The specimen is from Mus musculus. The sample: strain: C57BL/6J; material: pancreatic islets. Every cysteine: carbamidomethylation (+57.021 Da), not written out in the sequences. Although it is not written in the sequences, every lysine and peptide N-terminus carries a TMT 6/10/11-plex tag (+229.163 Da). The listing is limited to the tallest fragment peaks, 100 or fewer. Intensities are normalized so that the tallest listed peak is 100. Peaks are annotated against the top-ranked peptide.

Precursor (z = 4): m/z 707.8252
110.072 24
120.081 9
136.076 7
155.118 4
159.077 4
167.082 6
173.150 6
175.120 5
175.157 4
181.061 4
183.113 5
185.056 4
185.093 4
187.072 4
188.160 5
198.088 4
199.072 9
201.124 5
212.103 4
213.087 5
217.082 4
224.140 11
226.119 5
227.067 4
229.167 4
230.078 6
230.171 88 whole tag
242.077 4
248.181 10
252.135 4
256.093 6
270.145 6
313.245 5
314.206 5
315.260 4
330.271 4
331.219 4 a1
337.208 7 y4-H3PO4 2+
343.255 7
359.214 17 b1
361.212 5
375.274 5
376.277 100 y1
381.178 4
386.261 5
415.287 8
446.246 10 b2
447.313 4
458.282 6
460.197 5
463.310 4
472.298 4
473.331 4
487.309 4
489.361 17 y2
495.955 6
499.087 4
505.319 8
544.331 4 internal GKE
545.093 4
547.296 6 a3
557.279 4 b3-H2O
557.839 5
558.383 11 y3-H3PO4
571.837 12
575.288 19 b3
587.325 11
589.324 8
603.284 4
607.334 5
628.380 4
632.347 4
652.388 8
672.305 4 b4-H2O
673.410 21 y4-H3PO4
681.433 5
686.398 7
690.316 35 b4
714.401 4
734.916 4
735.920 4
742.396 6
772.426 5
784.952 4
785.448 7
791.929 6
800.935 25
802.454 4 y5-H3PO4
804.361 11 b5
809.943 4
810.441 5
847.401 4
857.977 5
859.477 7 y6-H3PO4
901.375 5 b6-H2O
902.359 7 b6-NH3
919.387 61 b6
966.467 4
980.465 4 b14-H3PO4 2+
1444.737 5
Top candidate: ESEDNDLGKES[+79.9663]EGEDS[+79.9663]LK
Probability: 99%
Formula: C102[13C]12H187N24[15N]3O51P2
Theoretical neutral mass: 2827.2658 Da
Precursor mass error: +2.1 ppm
Intensity explained: 50%
Species: Mus musculus
Measured neutral mass: 2827.272 Da